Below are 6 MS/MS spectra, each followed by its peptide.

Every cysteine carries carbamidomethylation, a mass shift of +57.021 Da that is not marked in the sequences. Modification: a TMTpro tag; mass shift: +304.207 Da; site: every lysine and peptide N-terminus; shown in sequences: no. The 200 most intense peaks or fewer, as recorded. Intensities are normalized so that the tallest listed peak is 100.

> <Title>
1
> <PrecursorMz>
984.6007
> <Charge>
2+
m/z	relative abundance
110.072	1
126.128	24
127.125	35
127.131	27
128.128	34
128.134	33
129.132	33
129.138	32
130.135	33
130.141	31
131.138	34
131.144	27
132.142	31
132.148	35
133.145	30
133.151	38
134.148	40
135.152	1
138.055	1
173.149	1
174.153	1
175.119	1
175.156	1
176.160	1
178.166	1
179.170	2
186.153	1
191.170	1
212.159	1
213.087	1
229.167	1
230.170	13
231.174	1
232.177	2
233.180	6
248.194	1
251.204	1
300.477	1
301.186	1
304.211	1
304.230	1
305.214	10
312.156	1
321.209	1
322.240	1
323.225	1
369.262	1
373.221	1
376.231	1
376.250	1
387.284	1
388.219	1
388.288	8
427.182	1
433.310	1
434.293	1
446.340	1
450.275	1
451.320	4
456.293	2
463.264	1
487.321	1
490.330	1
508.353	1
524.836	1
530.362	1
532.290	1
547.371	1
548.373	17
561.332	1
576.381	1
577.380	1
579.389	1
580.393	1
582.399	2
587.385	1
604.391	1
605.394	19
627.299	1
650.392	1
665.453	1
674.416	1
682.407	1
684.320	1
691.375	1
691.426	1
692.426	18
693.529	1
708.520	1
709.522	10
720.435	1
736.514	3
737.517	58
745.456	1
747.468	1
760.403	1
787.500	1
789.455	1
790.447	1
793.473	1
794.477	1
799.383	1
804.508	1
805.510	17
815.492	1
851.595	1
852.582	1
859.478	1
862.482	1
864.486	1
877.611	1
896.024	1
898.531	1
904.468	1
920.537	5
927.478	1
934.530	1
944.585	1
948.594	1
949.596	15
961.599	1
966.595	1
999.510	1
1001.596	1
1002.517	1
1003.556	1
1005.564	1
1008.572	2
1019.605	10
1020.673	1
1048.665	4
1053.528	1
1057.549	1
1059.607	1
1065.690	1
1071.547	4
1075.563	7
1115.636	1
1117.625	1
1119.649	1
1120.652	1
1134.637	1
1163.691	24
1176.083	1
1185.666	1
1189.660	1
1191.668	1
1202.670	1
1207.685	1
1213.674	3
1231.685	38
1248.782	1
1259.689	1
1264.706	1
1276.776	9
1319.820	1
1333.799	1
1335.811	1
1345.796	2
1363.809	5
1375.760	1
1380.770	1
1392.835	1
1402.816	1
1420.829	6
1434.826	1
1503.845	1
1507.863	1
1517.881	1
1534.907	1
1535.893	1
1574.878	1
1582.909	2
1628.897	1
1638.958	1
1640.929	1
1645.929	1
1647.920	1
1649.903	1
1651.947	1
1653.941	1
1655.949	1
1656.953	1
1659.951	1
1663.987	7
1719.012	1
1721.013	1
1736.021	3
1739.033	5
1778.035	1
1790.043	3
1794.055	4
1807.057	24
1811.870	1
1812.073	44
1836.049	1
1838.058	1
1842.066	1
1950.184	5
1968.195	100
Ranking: {"KPDVDISGPK": "99%"}
Modifications: only the fixed ones
Formula: C70[13C]21H153N15[15N]6O25
Calculated mass: 1967.1873 Da
Mass error: -0.2 ppm
Bonds covered: 9 of 9
Protein's organism: Python bivittatus
What each peak is: 451.320 [y1 +K]; 548.373 [y2 +P]; 605.394 [y3 +G]; 692.426 [y4 +S]; 805.510 [y5 +I]; 920.537 [y6 +D]; 1019.605 [y7 +V]; 1134.637 [y8 +D]; 1231.685 [y9 +P]; 737.517 [b1 +K]; 949.596 [b3 +PD]; 1048.665 [b4 +V]; 1163.691 [b5 +D]; 1276.776 [b6 +I]; 1363.809 [b7 +S]; 682.407 [b7²⁺]; 1420.829 [b8 +G]; 1517.881 [b9 +P]; 433.310 [y1-H2O]; 434.293 [y1-NH3]; 530.362 [y2-H2O]; 587.385 [y3-H2O]; 674.416 [y4-H2O]; 787.500 [y5-H2O]; 1001.596 [y7-H2O]; 1213.674 [y9-H2O]; 1345.796 [b7-H2O]; 1402.816 [b8-H2O]; 709.522 [a1]; 1020.673 [a4]; 1248.782 [a6]; 1335.811 [a7]; 1392.835 [a8]; 1968.195 [parent]; 213.087 [int PD]; 312.156 [int PDV]; 427.182 [int PDVD]; 627.299 [int PDVDIS]; 305.214 [whole tag]; 126.128 [tag reporter]; 127.125 [tag reporter]; 127.131 [tag reporter]; 128.128 [tag reporter]; 128.134 [tag reporter]; 129.132 [tag reporter]; 129.138 [tag reporter]; 130.135 [tag reporter]; 130.141 [tag reporter]; 131.138 [tag reporter]; 131.144 [tag reporter]; 132.142 [tag reporter]; 132.148 [tag reporter]; 133.145 [tag reporter]; 133.151 [tag reporter]; 134.148 [tag reporter]; 135.152 [tag reporter]

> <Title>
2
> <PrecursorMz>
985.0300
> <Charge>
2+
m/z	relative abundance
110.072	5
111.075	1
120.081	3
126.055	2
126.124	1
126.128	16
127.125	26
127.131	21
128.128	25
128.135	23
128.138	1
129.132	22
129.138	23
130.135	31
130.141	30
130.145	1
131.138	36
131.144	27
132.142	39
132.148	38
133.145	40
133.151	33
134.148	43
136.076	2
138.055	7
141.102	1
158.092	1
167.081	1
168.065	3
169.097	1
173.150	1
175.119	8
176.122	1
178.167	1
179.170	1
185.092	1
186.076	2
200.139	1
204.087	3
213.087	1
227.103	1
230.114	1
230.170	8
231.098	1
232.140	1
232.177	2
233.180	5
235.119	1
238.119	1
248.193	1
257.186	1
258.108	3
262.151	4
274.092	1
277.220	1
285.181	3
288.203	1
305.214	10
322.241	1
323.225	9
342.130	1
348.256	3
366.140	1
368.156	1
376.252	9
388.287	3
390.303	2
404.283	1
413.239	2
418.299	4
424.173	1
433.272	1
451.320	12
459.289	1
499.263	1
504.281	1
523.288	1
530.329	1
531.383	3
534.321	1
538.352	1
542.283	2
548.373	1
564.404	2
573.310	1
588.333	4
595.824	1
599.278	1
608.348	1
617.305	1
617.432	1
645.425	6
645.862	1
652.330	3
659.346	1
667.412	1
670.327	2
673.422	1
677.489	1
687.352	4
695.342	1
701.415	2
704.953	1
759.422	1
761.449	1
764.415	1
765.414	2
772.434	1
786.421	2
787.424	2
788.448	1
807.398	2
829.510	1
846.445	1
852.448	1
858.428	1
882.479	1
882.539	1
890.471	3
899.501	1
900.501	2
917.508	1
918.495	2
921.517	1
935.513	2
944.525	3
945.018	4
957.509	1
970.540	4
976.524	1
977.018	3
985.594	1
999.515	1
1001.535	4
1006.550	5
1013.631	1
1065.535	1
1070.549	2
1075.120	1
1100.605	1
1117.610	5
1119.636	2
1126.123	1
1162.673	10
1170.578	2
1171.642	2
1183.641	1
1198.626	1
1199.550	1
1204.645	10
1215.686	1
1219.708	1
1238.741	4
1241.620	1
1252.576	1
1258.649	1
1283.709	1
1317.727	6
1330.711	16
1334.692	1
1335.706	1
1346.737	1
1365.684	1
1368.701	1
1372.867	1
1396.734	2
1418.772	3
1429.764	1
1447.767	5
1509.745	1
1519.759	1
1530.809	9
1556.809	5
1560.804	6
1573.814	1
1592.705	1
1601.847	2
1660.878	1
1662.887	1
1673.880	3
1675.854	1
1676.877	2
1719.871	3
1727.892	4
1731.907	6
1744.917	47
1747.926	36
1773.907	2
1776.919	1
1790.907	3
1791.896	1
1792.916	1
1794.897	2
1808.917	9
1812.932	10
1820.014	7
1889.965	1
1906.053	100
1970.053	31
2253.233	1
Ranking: {"AM[+15.9949]ELSFALVNGNNIR": "90%"}
Modifications: oxidation on M2
Formula: C79[13C]7H142N22[15N]2O26S
Calculated mass: 1968.0423 Da
Mass error: +1.6 ppm
Bonds covered: 12 of 14
Protein's organism: Python bivittatus
What each peak is: 175.119 [y1 +R]; 288.203 [y2 +I]; 573.310 [y5 +GNN]; 687.352 [y6 +N]; 786.421 [y7 +V]; 899.501 [y8 +L]; 970.540 [y9 +A]; 1117.610 [y10 +F]; 1204.645 [y11 +S]; 1317.727 [y12 +L]; 376.252 [b1 +A]; 523.288 [b2 +M[+15.9949]]; 652.330 [b3 +E]; 765.414 [b4 +L]; 852.448 [b5 +S]; 999.515 [b6 +F]; 1070.549 [b7 +A]; 1183.641 [b8 +L]; 1396.734 [b10 +VN]; 158.092 [y1-NH3]; 499.263 [y4-NH3]; 670.327 [y6-NH3]; 882.479 [y8-NH3]; 459.289 [b2-CH4SO]; 588.333 [b3-CH4SO]; 701.415 [b4-CH4SO]; 788.448 [b5-CH4SO]; 935.513 [b6-CH4SO]; 1006.550 [b7-CH4SO]; 1119.636 [b8-CH4SO]; 1776.919 [b14-H2O]; 348.256 [a1]; 120.081 [imm. F]; 305.214 [whole tag]; 126.124 [tag reporter]; 126.128 [tag reporter]; 127.125 [tag reporter]; 127.131 [tag reporter]; 128.128 [tag reporter]; 128.135 [tag reporter]; 128.138 [tag reporter]; 129.132 [tag reporter]; 129.138 [tag reporter]; 130.135 [tag reporter]; 130.141 [tag reporter]; 130.145 [tag reporter]; 131.138 [tag reporter]; 131.144 [tag reporter]; 132.142 [tag reporter]; 132.148 [tag reporter]; 133.145 [tag reporter]; 133.151 [tag reporter]; 134.148 [tag reporter]; 176.122 [y1 iso1]

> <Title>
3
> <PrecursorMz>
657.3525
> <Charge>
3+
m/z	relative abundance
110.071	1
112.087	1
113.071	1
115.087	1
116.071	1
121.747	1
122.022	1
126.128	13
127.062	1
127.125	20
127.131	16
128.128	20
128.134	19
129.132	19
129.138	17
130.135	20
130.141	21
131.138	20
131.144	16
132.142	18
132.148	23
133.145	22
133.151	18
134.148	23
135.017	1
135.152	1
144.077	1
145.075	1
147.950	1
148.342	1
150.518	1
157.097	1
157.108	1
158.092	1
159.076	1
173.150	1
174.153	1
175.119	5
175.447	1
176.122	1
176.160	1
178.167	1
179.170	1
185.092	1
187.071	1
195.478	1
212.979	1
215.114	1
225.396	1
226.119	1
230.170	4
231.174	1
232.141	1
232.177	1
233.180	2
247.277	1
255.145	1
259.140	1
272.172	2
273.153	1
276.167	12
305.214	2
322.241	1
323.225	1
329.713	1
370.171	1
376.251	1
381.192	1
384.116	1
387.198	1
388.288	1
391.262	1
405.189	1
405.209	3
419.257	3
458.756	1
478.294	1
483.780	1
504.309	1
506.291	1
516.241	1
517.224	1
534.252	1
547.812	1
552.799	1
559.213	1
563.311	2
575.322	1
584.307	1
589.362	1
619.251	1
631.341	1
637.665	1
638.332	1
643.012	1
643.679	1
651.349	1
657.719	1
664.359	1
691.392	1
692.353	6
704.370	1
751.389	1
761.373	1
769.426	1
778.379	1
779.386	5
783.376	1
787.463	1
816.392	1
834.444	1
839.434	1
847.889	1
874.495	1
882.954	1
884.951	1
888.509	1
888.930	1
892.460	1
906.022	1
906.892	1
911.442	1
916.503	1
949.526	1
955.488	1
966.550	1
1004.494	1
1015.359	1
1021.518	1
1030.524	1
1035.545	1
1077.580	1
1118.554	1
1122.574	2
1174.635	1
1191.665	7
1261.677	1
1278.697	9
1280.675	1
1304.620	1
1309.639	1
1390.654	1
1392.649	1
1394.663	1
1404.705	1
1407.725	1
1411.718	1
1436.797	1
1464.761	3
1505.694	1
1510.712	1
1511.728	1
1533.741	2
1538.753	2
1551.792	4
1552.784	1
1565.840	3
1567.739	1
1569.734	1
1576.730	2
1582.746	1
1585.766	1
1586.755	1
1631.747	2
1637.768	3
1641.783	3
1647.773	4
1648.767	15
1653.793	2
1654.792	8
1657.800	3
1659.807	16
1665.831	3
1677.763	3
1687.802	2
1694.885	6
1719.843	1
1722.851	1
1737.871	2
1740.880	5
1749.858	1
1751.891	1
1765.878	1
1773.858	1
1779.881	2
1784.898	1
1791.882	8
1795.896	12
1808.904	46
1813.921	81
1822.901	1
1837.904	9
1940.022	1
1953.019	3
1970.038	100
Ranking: {"NSGESPQKEETR": "99%"}
Modifications: only the fixed ones
Formula: C69[13C]14H138N20[15N]4O30
Calculated mass: 1969.0362 Da
Mass error: -0.3 ppm
Bonds covered: 11 of 11
Protein's organism: Python bivittatus
What each peak is: 175.119 [y1 +R]; 276.167 [y2 +T]; 405.209 [y3 +E]; 534.252 [y4 +E]; 966.550 [y5 +K]; 483.780 [y5²⁺]; 547.812 [y6²⁺ +Q]; 1191.665 [y7 +P]; 1278.697 [y8 +S]; 704.370 [y9²⁺ +E]; 1464.761 [y10 +G]; 1551.792 [y11 +S]; 419.257 [b1 +N]; 506.291 [b2 +S]; 563.311 [b3 +G]; 692.353 [b4 +E]; 779.386 [b5 +S]; 1004.494 [b7 +PQ]; 1436.797 [b8 +K]; 1565.840 [b9 +E]; 1694.885 [b10 +E]; 157.108 [y1-H2O]; 158.092 [y1-NH3]; 259.140 [y2-NH3]; 387.198 [y3-H2O]; 516.241 [y4-H2O]; 517.224 [y4-NH3]; 949.526 [y5-NH3]; 1077.580 [y6-NH3]; 1174.635 [y7-NH3]; 1261.677 [y8-NH3]; 631.341 [y8-NH3²⁺]; 761.373 [b5-H2O]; 839.434 [b10-NH3²⁺]; 391.262 [a1]; 478.294 [a2]; 664.359 [a4]; 751.389 [a5]; 651.349 [parent-H2O³⁺]; 1970.038 [parent]; 112.087 [imm. R-NH3]; 305.214 [whole tag]; 126.128 [tag reporter]; 127.125 [tag reporter]; 127.131 [tag reporter]; 128.128 [tag reporter]; 128.134 [tag reporter]; 129.132 [tag reporter]; 129.138 [tag reporter]; 130.135 [tag reporter]; 130.141 [tag reporter]; 131.138 [tag reporter]; 131.144 [tag reporter]; 132.142 [tag reporter]; 132.148 [tag reporter]; 133.145 [tag reporter]; 133.151 [tag reporter]; 134.148 [tag reporter]; 135.152 [tag reporter]; 176.122 [y1 iso1]; 1552.784 [y11 iso1]

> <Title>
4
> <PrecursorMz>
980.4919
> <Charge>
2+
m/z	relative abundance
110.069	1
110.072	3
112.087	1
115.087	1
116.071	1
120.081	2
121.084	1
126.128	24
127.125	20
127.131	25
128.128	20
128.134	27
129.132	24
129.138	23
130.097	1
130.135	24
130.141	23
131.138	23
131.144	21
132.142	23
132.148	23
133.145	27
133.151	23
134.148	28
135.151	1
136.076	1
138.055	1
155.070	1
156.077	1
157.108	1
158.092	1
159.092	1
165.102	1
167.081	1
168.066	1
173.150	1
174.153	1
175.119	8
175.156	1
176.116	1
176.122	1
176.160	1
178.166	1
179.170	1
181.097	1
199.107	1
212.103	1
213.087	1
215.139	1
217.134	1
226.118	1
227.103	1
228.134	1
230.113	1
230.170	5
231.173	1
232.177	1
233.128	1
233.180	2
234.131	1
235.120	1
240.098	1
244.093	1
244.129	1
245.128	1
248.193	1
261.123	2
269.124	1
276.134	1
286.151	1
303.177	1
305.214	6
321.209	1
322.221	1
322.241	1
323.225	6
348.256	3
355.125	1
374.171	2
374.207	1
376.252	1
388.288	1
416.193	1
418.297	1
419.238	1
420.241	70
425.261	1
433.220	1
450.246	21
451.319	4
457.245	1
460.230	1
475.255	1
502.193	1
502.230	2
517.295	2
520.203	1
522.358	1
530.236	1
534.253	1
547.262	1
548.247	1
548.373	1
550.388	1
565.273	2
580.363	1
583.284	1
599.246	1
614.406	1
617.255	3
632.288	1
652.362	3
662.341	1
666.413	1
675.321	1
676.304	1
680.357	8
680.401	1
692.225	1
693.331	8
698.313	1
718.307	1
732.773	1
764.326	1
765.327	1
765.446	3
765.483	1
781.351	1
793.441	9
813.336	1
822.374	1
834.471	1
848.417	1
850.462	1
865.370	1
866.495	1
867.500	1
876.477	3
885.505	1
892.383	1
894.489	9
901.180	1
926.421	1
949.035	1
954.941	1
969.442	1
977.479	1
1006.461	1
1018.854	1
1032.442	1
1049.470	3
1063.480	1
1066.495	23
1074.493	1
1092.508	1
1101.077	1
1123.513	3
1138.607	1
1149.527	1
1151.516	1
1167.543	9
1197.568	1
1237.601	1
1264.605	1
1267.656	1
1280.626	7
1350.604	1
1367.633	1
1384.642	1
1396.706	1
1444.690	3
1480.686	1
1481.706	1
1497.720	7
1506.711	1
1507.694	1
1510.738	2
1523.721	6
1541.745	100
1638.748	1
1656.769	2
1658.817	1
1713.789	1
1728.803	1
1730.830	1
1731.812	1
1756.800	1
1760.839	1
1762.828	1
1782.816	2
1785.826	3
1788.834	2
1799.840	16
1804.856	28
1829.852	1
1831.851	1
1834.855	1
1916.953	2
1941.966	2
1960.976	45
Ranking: {"DPYLTPFEQDFQR": "99%"}
Modifications: only the fixed ones
Formula: C84[13C]7H131N19[15N]2O27
Calculated mass: 1958.9699 Da
Mass error: -0.3 ppm
Bonds covered: 12 of 12
Protein's organism: Python bivittatus
What each peak is: 175.119 [y1 +R]; 303.177 [y2 +Q]; 450.246 [y3 +F]; 565.273 [y4 +D]; 693.331 [y5 +Q]; 822.374 [y6 +E]; 969.442 [y7 +F]; 1066.495 [y8 +P]; 1167.543 [y9 +T]; 1280.626 [y10 +L]; 420.241 [b1 +D]; 517.295 [b2 +P]; 680.357 [b3 +Y]; 793.441 [b4 +L]; 894.489 [b5 +T]; 1138.607 [b7 +PF]; 1267.656 [b8 +E]; 1510.738 [b10 +QD]; 157.108 [y1-H2O]; 158.092 [y1-NH3]; 286.151 [y2-NH3]; 433.220 [y3-NH3]; 547.262 [y4-H2O]; 548.247 [y4-NH3]; 675.321 [y5-H2O]; 676.304 [y5-NH3]; 1049.470 [y8-NH3]; 1149.527 [y9-H2O]; 1523.721 [y12-NH3]; 662.341 [b3-H2O]; 876.477 [b5-H2O]; 652.362 [a3]; 765.446 [a4]; 866.495 [a5]; 181.097 [int TP-H2O]; 199.107 [int TP]; 215.139 [int LT]; 217.134 [int PF-CO]; 233.128 [int PY-CO]; 244.093 [int QD]; 245.128 [int PF]; 261.123 [int PY]; 276.134 [int FQ]; 374.171 [int PFE]; 374.207 [int PYL]; 475.255 [int PYLT]; 502.230 [int PFEQ]; 520.203 [int FEQD]; 617.255 [int PFEQD]; 764.326 [int PFEQDF]; 112.087 [imm. R-NH3]; 120.081 [imm. F]; 136.076 [imm. Y]; 305.214 [whole tag]; 126.128 [tag reporter]; 127.125 [tag reporter]; 127.131 [tag reporter]; 128.128 [tag reporter]; 128.134 [tag reporter]; 129.132 [tag reporter]; 129.138 [tag reporter]; 130.135 [tag reporter]; 130.141 [tag reporter]; 131.138 [tag reporter]; 131.144 [tag reporter]; 132.142 [tag reporter]; 132.148 [tag reporter]; 133.145 [tag reporter]; 133.151 [tag reporter]; 134.148 [tag reporter]; 135.151 [tag reporter]; 121.084 [imm. F iso1]; 176.122 [y1 iso1]; 234.131 [int PY-CO iso1]; 867.500 [a5 iso1]

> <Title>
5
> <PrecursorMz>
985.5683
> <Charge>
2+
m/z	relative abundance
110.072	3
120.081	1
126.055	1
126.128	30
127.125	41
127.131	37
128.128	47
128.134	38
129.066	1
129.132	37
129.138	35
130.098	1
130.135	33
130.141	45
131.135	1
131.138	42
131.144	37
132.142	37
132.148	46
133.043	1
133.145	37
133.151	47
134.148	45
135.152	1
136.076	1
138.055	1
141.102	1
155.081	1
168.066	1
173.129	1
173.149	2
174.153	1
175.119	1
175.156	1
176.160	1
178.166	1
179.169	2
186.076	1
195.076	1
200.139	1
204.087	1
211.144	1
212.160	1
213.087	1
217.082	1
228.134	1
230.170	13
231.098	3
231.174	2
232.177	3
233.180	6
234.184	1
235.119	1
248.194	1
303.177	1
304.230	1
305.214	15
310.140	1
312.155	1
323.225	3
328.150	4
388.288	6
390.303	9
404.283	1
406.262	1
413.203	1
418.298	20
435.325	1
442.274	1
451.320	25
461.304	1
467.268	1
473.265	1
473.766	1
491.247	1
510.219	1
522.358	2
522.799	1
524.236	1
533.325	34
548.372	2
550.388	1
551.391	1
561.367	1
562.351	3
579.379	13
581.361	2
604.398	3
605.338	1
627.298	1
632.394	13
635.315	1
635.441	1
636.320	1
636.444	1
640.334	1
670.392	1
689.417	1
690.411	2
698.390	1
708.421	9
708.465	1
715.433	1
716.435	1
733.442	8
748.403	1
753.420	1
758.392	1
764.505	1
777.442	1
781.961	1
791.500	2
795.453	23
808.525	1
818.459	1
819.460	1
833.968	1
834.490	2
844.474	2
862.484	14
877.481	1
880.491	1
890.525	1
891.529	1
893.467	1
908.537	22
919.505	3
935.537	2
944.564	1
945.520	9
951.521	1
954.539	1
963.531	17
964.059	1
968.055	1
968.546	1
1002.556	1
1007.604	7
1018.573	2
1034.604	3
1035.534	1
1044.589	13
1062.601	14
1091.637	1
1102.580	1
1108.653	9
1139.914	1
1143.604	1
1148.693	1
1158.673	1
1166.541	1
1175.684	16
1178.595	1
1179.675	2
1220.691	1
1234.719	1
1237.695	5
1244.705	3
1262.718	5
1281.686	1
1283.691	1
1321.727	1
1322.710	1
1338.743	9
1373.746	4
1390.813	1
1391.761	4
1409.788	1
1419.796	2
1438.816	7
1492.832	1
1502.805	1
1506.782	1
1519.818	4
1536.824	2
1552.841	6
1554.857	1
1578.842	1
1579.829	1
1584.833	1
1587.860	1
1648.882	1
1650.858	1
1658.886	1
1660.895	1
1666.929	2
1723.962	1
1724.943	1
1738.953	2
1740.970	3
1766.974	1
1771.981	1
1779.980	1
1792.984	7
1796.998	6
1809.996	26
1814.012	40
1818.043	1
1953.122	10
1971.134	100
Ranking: {"LDVTETVLSEQK": "99%"}
Modifications: only the fixed ones
Formula: C74[13C]14H150N16[15N]4O29
Calculated mass: 1969.1229 Da
Mass error: -0.4 ppm
Bonds covered: 11 of 11
Protein's organism: Python bivittatus
What each peak is: 451.320 [y1 +K]; 579.379 [y2 +Q]; 708.421 [y3 +E]; 795.453 [y4 +S]; 908.537 [y5 +L]; 1007.604 [y6 +V]; 1108.653 [y7 +T]; 1237.695 [y8 +E]; 1338.743 [y9 +T]; 1552.841 [y11 +DV]; 418.298 [b1 +L]; 533.325 [b2 +D]; 632.394 [b3 +V]; 733.442 [b4 +T]; 862.484 [b5 +E]; 963.531 [b6 +T]; 1062.601 [b7 +V]; 1175.684 [b8 +L]; 1262.718 [b9 +S]; 1391.761 [b10 +E]; 1519.818 [b11 +Q]; 561.367 [y2-H2O]; 562.351 [y2-NH3]; 690.411 [y3-H2O]; 777.442 [y4-H2O]; 890.525 [y5-H2O]; 1091.637 [y7-NH3]; 1321.727 [y9-NH3]; 1419.796 [y10-H2O]; 715.433 [b4-H2O]; 844.474 [b5-H2O]; 945.520 [b6-H2O]; 1044.589 [b7-H2O]; 1244.705 [b9-H2O]; 1373.746 [b10-H2O]; 390.303 [a1]; 604.398 [a3]; 834.490 [a5]; 935.537 [a6]; 1034.604 [a7]; 1234.719 [a9]; 213.087 [int TE-H2O]; 217.082 [int SE]; 231.098 [int TE]; 305.214 [whole tag]; 126.128 [tag reporter]; 127.125 [tag reporter]; 127.131 [tag reporter]; 128.128 [tag reporter]; 128.134 [tag reporter]; 129.132 [tag reporter]; 129.138 [tag reporter]; 130.135 [tag reporter]; 130.141 [tag reporter]; 131.135 [tag reporter]; 131.138 [tag reporter]; 131.144 [tag reporter]; 132.142 [tag reporter]; 132.148 [tag reporter]; 133.145 [tag reporter]; 133.151 [tag reporter]; 134.148 [tag reporter]; 135.152 [tag reporter]

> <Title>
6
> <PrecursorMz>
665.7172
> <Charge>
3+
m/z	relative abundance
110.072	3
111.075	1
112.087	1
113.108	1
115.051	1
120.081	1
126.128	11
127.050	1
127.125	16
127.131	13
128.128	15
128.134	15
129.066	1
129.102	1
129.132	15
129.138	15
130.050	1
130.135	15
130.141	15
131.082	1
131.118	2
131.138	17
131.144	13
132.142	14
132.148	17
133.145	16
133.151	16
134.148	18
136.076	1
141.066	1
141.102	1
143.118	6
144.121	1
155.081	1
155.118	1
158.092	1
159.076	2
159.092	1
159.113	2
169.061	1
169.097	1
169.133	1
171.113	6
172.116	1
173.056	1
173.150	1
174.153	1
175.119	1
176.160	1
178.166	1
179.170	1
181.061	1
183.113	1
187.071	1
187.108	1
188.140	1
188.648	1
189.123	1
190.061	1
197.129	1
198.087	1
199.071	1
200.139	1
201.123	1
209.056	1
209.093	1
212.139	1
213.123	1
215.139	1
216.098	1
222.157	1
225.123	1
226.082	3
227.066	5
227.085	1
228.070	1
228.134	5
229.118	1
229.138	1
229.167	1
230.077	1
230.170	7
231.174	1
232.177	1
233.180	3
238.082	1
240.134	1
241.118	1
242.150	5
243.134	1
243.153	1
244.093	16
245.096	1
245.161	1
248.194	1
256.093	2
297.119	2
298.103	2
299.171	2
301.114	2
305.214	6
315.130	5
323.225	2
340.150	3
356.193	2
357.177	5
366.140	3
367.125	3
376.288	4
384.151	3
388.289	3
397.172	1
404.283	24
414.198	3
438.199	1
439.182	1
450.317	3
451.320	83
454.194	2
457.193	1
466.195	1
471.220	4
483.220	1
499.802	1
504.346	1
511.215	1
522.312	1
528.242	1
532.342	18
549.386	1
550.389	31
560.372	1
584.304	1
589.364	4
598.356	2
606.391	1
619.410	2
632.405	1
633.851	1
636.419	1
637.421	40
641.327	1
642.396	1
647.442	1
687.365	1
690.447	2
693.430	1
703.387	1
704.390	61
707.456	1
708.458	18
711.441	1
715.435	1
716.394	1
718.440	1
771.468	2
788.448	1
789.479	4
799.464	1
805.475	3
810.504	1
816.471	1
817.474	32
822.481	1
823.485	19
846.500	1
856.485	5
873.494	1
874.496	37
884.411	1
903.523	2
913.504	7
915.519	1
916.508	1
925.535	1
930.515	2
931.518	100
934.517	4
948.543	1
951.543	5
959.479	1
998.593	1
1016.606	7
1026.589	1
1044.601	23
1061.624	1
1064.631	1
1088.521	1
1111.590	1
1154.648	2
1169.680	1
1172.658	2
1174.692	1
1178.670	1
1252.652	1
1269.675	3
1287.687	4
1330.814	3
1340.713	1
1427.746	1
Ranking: {"VQGDLGGLQDASVK": "99%"}
Modifications: only the fixed ones
Formula: C74[13C]14H149N19[15N]4O28
Calculated mass: 1994.1293 Da
Mass error: +0.2 ppm
Bonds covered: 13 of 13
Protein's organism: Python bivittatus
What each peak is: 451.320 [y1 +K]; 550.389 [y2 +V]; 637.421 [y3 +S]; 708.458 [y4 +A]; 823.485 [y5 +D]; 951.543 [y6 +Q]; 1064.631 [y7 +L]; 1178.670 [y9 +GG]; 404.283 [b1 +V]; 532.342 [b2 +Q]; 589.364 [b3 +G]; 704.390 [b4 +D]; 817.474 [b5 +L]; 874.496 [b6 +G]; 931.518 [b7 +G]; 1044.601 [b8 +L]; 1172.658 [b9 +Q]; 1287.687 [b10 +D]; 619.410 [y3-H2O]; 690.447 [y4-H2O]; 805.475 [y5-H2O]; 934.517 [y6-NH3]; 687.365 [b4-NH3]; 799.464 [b5-H2O]; 856.485 [b6-H2O]; 913.504 [b7-H2O]; 1026.589 [b8-H2O]; 1154.648 [b9-H2O]; 1269.675 [b10-H2O]; 1340.713 [b11-H2O]; 1427.746 [b12-H2O]; 376.288 [a1]; 504.346 [a2]; 789.479 [a5]; 846.500 [a6]; 903.523 [a7]; 1016.606 [a8]; 115.051 [int GG]; 131.082 [int AS-CO]; 141.066 [int AS-H2O]; 143.118 [int LG-CO]; 159.076 [int AS]; 159.113 [int SV-CO]; 169.097 [int SV-H2O]; 171.113 [int LG]; 173.056 [int GD]; 187.071 [int DA]; 187.108 [int SV]; 201.123 [int DL-CO]; 216.098 [int QD-CO]; 228.134 [int LGG]; 229.118 [int DL]; 242.150 [int LQ]; 244.093 [int QD]; 299.171 [int GLQ]; 301.114 [int QGD]; 315.130 [int QDA]; 356.193 [int GGLQ]; 357.177 [int LQD]; 414.198 [int QGDL]; 305.214 [whole tag]; 126.128 [tag reporter]; 127.125 [tag reporter]; 127.131 [tag reporter]; 128.128 [tag reporter]; 128.134 [tag reporter]; 129.132 [tag reporter]; 129.138 [tag reporter]; 130.135 [tag reporter]; 130.141 [tag reporter]; 131.138 [tag reporter]; 131.144 [tag reporter]; 132.142 [tag reporter]; 132.148 [tag reporter]; 133.145 [tag reporter]; 133.151 [tag reporter]; 134.148 [tag reporter]; 144.121 [int LG-CO iso1]; 172.116 [int LG iso1]; 229.138 [int LGG iso1]; 243.153 [int LQ iso1]; 245.096 [int QD iso1]

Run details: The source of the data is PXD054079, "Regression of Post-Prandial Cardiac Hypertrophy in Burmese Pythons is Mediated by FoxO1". The sample analysed here came from Python bivittatus. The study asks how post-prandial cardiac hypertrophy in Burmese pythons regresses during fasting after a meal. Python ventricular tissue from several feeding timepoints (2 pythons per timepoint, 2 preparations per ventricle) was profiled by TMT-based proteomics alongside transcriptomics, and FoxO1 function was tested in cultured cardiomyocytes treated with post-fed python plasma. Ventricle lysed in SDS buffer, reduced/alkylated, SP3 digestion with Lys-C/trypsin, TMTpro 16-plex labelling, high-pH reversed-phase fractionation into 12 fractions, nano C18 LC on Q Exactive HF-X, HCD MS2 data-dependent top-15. Digestion of the proteins employed trypsin. Recorded on Q Exactive HF-X. The peak lists were processed by MaxQuant, which moves fragments of known charge to their 1+ m/z.